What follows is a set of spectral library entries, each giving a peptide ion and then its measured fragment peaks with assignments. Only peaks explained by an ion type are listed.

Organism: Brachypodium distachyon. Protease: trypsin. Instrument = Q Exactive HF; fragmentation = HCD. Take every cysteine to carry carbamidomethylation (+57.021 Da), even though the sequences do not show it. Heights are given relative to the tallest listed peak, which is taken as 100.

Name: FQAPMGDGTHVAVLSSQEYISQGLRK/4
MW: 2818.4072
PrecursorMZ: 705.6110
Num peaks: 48
110.072 4 imm. H
120.081 100 imm. F
129.102 9 y1-18
130.087 3 y1-17
136.076 13 imm. Y
141.102 7 int AP-28
147.113 5 y1
169.097 9 int AP
171.113 4 int VA
172.108 2 int QA-28
200.104 3 int QA
201.106 8 int PM-28
201.124 2 int LS
216.098 2 int SQ
229.100 3 int PM
248.140 3 a2
258.109 2 int QE
259.107 19 b2-17
276.134 73 b2
303.214 2 y2
330.145 3 b3-17
347.171 22 b3
401.146 5 int PMGD
473.321 8 y4
482.783 2 y8^2+
560.314 3 y15^3+
601.372 8 y5
688.411 27 y6
749.055 2 y21^3+
754.905 2 y13^2+
790.872 3 b16-18^2+
791.370 3 b16-17^2+
792.734 3 y22^3+
801.494 14 y7
804.449 3 y14^2+
825.087 9 y23^3+
839.961 6 y15^2+
848.765 2 y24^3+
849.098 5 y24^3+ isotope
889.492 2 y16^2+
964.555 13 y8
1093.601 9 y9
1123.075 5 y21^2+
1188.595 4 y22^2+
1221.648 4 y10
1308.686 3 y11
1395.715 5 y12
1508.792 3 y13
Estimated confidence: 99%

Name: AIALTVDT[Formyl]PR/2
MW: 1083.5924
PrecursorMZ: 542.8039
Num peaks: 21
157.133 100 a2
173.128 5 int TV-28
175.119 9 y1
185.129 69 b2
201.124 4 int TV
215.140 4 int LT
227.102 4 int T[Formyl]P
255.145 7 y2-17
256.166 44 b3
268.165 4 int ALT-18
272.171 9 y2
286.177 4 int ALT
383.204 10 y3-18
401.215 12 y3
516.241 16 y4
597.297 3 y5-18
615.312 21 y5
716.357 49 y6
829.440 20 y7
882.471 3 y8-18
900.478 37 y8
Estimated confidence: 90%

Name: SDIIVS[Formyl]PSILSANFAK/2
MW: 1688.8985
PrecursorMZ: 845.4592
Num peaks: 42
120.081 5 imm. F
129.103 10 y1-18
130.087 2 y1-17
147.113 5 y1
167.081 2 int PS-18
175.072 2 a2
185.093 3 int PS
185.165 10 int IV-28
199.180 9 int II-28
201.124 6 y2-17
203.066 11 b2
213.160 8 int IV
218.150 3 y2
227.176 8 int II
229.119 3 int DI
262.119 2 int NF
280.168 3 int PSI-18
288.155 10 a3
298.142 3 b3-18
298.178 2 int PSI
316.150 100 b3
333.155 2 int ANF
342.203 2 int DII
365.220 5 y3
401.240 8 a4
411.220 2 b4-18
429.235 28 b4
479.261 10 y4
510.295 2 b5-18
528.305 5 b5
550.297 8 y5
637.329 12 y6
750.413 13 y7
863.502 2 y8
950.535 2 y9
1047.581 27 y10
1144.603 12 y11-18
1162.610 26 y11
1243.688 2 y12-18
1261.676 23 y12
1374.768 5 y13
1375.763 6 y13 isotope
Estimated confidence: 90%